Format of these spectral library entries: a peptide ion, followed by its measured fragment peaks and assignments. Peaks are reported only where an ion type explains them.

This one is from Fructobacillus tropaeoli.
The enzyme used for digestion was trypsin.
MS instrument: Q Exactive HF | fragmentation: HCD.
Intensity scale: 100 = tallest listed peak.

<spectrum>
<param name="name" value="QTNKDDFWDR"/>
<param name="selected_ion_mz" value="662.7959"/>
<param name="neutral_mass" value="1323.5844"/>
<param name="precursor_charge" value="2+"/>
<mz_array>74.06 84.04 84.08 87.06 101.07 112.09 158.09 159.09 175.12 202.12 212.10 213.09 230.11 290.15 326.15 476.22 570.25 623.29 653.79 654.29 738.32 853.34</mz_array>
<intensity_array>11 18 29 11 32 6 6 10 100 10 28 8 11 15 6 13 7 32 9 16 14 8</intensity_array>
<assignment>"imm. T" "imm. Q-NH3" "imm. K-NH3" "imm. N" "a1" "imm. R-NH3" "y1-NH3" "imm. W" "y1" "a2" "b2-H2O" "b2-NH3" "b2" "y2" "b3-H2O" "y3" "b5-NH3" "y4" "precursor-H2O++" "precursor-NH3++" "y5" "y6"</assignment>
</spectrum>
Match probability: 90%

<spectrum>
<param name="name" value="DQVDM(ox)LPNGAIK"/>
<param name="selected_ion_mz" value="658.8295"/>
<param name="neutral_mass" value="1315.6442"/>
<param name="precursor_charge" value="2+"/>
<mz_array>70.07 72.08 84.04 84.08 86.10 88.04 101.07 129.07 129.10 130.09 147.11 185.13 187.11 215.10 216.10 226.08 227.07 244.09 260.20 263.07 340.16 343.16 362.14 388.26 453.24 458.19 582.32 599.35</mz_array>
<intensity_array>28 44 11 14 48 12 10 8 24 12 21 3 14 7 9 9 17 100 8 7 4 7 6 11 4 3 5 21</intensity_array>
<assignment>"imm. P" "imm. V" "imm. Q-NH3" "imm. K-NH3" "imm. L/I" "a1" "imm. Q" "int. GA" "y1-H2O" "y1-NH3" "y1" "int. AI" "int. VD-CO" "int. VD" "a2" "b2-H2O" "b2-NH3" "b2" "y2" "int. DM(ox)" "int. PNGA" "b3" "int. VDM(ox)" "y4" "int. PNGAI" "b4" "y6-NH3" "y6"</assignment>
</spectrum>
Match probability: 99%